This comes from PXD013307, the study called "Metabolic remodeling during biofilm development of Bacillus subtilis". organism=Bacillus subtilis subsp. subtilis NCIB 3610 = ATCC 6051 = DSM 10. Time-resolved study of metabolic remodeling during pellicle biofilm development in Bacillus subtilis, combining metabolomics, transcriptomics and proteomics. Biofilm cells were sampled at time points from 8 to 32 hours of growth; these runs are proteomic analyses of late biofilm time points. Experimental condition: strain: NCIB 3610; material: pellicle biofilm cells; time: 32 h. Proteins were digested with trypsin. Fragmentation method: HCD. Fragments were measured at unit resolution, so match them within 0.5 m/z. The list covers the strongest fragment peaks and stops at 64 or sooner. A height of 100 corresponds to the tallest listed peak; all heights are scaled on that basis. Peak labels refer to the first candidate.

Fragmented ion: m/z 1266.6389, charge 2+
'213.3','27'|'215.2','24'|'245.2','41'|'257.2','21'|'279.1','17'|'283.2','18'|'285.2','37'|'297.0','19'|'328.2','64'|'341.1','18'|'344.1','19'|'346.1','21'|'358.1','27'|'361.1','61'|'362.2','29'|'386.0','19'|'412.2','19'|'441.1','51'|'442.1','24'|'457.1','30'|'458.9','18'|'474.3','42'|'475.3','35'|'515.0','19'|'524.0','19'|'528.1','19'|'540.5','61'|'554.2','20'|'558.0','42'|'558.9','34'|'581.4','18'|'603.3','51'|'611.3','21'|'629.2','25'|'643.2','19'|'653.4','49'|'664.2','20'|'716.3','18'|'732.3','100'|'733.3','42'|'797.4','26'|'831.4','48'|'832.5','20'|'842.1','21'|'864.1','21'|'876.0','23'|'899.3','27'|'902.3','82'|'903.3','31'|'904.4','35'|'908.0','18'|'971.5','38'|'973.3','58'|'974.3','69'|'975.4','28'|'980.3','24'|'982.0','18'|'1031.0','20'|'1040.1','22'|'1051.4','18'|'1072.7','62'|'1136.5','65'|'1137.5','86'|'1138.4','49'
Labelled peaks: 361.1: y2, 474.3: y3, 603.3: y4, 732.3: y5, 831.4: y6, 973.3: y8, 1136.5: y9, 328.2: b3, 457.1: b4, 971.5: b9, 653.4: b6-H2O, 643.2: a6, 733.3: y5 M+1, 832.5: y6 M+1
Sequence: VLDETLGNENPTLYAAVEELWR
Conf.: 99%
Chemical formula: C113H174N28O38 | Monoisotopic mass: 2531.2544 Da | Precursor error: +3.5 ppm | Matched intensity: 32% | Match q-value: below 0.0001 | Species: Bacillus subtilis | Observed mass: 2531.263 Da